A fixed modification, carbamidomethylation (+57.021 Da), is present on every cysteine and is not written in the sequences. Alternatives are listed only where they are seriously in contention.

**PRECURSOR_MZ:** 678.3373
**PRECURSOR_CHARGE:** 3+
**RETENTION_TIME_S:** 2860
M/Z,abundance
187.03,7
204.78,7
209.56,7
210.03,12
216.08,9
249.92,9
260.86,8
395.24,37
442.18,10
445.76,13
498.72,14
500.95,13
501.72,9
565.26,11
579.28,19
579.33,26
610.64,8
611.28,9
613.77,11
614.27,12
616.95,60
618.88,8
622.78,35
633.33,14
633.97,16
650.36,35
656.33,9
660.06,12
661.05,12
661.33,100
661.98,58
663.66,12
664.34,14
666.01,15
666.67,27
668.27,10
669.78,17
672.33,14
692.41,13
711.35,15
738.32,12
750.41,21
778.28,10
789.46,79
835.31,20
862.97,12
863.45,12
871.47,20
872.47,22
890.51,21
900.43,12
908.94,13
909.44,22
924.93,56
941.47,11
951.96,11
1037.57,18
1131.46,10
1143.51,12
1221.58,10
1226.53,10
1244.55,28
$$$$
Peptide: CMEIPHDLFTPIFAVSR [99%]
PTMs: only the fixed ones | Elemental formula: C92H141N23O25S2 | Mass error: -0.5 ppm | Intensity explained: 33% | Cleavages seen: 8 of 16 | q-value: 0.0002 | Cleavage: one end was not made by the enzyme | Stretches of unproven order: C1-M2, E3-I4, P5-D7, F13-R17
Labelled peaks: 395.24 is y7 2+; 442.18 is b7 2+; 445.76 is y8 2+; 498.72 is b8 2+; 579.33 is y5; 613.77 is b10-H2O 2+; 614.27 is b10-H2O 2+ M+1; 622.78 is b10 2+; 672.33 is precursor-H2O 3+; 692.41 is y6; 750.41 is y13 2+; 789.46 is y7; 871.47 is y15 2+; 890.51 is y8; 1037.57 is y9; 1143.51 is b9; 1226.53 is b10-H2O; 1244.55 is b10

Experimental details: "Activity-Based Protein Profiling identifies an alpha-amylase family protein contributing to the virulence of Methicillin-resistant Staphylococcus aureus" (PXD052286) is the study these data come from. Material from Staphylococcus aureus was analysed. Conditions of this sample: strain: USA300 JE2; material: cells; medium: tryptic soy agar with 100 mM MgCl2; time: 24 h growth; extract: streptavidin enrichment of probe-labelled proteins. Protease for the digest: trypsin. Instrument and fragmentation method: LTQ Orbitrap, CID.